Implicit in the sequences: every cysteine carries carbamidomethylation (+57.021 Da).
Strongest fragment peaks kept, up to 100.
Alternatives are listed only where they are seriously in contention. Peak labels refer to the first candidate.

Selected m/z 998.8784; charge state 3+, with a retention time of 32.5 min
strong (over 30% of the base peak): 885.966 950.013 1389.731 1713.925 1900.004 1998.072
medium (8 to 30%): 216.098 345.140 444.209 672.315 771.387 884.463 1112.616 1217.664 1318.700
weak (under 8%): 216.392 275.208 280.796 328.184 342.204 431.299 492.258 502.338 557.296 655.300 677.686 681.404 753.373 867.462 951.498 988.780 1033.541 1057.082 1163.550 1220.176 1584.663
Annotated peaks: 275.208 y2 +KK; 431.299 y4 +GV; 502.338 y5 +A; 1033.541 y9; 216.098 b2 +SQ; 345.140 b3 +E
Top hit: SQEILDVLIVGAGPGGIATAVECEIAGVKK
Certainty: 0.60
Alternative assignments: other (prob. 0.40)
Measured neutral mass: 2993.613 Da

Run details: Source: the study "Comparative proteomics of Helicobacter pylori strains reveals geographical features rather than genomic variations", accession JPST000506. Sample details: organism: Helicobacter pylori. Proteins were cut into peptides with trypsin.